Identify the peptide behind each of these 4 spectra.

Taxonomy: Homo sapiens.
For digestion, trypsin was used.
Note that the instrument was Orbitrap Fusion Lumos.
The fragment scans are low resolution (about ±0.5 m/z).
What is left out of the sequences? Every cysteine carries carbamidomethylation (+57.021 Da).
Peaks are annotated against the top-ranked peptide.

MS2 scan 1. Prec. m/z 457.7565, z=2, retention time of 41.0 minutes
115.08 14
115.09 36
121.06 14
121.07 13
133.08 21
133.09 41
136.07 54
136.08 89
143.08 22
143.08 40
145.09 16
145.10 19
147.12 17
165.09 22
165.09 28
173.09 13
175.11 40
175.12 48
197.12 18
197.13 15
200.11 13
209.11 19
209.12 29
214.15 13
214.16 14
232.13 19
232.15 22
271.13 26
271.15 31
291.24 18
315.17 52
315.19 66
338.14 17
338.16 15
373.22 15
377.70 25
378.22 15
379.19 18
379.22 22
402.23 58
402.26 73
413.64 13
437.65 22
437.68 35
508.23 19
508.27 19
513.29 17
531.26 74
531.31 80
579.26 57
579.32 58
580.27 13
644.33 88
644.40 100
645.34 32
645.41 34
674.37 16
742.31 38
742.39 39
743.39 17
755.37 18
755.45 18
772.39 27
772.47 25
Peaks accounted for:
115.09	a2
143.08	b2
175.12	y1
214.16	y2-H2O
232.15	y2
271.15	b3
402.26	y4
513.29	b5
531.31	y5
644.40	y6
645.34	y6 M+1
755.37	y7-NH3
772.39	y7
Proposed peptide: AAQLQ[+0.9840]GLGR, 99%
Monoisotopic mass: 913.4981 Da | Residues whose order the peaks leave open: G6-L7

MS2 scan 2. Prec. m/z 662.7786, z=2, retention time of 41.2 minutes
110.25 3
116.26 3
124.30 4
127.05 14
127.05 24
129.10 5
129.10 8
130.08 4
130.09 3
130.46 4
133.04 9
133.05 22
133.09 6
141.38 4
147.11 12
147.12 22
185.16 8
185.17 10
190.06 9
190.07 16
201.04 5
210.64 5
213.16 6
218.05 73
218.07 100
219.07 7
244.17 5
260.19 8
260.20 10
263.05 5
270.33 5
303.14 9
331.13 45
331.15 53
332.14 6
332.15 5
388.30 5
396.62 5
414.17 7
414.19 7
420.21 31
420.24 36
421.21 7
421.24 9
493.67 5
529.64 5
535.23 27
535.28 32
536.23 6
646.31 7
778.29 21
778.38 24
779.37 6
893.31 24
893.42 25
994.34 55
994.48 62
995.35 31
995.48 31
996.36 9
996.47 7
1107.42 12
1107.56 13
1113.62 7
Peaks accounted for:
129.10	y1-H2O
133.05	a1
147.12	y1
190.07	a2
201.04	b2-NH3
218.07	b2
260.20	y2
303.14	a3
331.15	b3
414.19	b4-H2O
420.24	y3
421.21	y3 M+1
535.28	y4
536.23	y4 M+1
646.31	y5-H2O
778.38	y6
779.37	y6 M+1
893.42	y7
994.48	y8
995.35	y8 M+1
1107.56	y9
Proposed peptide: CGLTDNEN[+0.9840]CLK, 98%
Monoisotopic mass: 1323.5435 Da | Residues whose order the peaks leave open: C1-G2, N6-E7

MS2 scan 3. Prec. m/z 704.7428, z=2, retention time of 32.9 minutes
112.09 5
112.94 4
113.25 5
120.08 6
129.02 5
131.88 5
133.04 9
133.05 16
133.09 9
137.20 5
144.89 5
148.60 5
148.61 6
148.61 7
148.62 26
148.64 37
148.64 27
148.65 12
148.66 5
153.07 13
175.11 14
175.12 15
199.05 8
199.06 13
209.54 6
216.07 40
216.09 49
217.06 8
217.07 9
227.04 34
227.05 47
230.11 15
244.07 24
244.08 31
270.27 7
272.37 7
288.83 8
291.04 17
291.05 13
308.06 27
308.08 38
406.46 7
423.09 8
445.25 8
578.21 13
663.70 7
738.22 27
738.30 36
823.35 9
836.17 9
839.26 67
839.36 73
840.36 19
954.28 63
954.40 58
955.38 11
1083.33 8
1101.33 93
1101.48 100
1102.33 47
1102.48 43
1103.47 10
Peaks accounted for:
120.08	F immonium
133.05	a1
175.12	y1
291.04	b2-NH3
308.08	b2
578.21	y4
738.30	y5
839.36	y6
840.36	y6 M+1
954.28	y7
1083.33	y8-H2O
1101.48	y8
1102.33	y8 M+1
Proposed peptide: CM[+15.9949]FDTCNCER, 99%
Monoisotopic mass: 1407.4676 Da | Specificity: one end was not made by the enzyme | Residues whose order the peaks leave open: C1-M2, N7-E9

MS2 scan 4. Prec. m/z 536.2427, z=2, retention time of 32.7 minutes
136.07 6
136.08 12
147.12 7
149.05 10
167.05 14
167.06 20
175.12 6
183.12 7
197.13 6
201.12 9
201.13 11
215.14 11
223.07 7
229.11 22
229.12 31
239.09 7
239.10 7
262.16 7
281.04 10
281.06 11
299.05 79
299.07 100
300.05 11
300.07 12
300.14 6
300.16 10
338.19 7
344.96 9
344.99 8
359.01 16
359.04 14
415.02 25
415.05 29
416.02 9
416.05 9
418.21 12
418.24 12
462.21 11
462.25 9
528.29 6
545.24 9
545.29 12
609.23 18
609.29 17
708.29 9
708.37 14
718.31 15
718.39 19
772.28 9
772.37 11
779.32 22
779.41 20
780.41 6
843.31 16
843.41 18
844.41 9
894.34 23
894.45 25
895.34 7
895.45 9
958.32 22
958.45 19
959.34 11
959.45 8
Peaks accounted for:
136.08	Y immonium
175.12	y1
201.13	a2
229.12	b2
262.16	y2
300.16	b3
462.21	y4
609.23	y5
772.37	y6
843.41	y7
844.41	y7 M+1
958.32	y8
Proposed peptide: IDAYM[+15.9949]AQ[+0.9840]SR, 90%
Monoisotopic mass: 1070.4703 Da | Residues whose order the peaks leave open: A6-Q7